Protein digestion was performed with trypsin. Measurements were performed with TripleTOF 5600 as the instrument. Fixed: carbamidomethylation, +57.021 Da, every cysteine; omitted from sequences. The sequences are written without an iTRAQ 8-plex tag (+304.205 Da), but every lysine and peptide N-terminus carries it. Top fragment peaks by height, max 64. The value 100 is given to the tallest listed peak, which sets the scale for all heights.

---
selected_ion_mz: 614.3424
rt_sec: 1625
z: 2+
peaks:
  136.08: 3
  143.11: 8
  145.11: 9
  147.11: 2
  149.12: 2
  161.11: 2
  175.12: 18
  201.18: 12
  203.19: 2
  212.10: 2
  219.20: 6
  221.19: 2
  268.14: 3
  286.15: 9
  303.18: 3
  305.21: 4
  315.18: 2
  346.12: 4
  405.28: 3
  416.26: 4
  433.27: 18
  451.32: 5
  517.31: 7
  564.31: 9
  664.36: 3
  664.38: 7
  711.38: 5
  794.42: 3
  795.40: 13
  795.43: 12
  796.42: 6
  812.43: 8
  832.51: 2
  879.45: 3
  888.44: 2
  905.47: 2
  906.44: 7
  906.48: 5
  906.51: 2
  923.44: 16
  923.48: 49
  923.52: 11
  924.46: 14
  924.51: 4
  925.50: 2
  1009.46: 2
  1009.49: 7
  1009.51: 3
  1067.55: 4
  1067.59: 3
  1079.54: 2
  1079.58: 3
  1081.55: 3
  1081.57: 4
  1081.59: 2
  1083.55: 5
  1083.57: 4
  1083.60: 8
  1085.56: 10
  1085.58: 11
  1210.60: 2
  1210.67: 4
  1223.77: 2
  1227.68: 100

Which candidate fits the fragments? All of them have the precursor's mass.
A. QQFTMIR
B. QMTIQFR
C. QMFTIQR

The peptide is QMFTIQR (C). Matched b and y ions stand at 2 for A, 5 for B and 10 for C.

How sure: 0.99
Matched peaks: y1 +R (175.12), y2 +Q (303.18), y3 +I (416.26), y4 +T (517.31), y5 +F (664.38), b1 +Q (433.27), b2 +M (564.31), b3 +F (711.38), b4 +T (812.43), b5 +I (925.50), y2-NH3 (286.15), b4-H2O (794.42), b4-NH3 (795.40), a1 (405.28), precursor (1227.68), intact tag (305.21)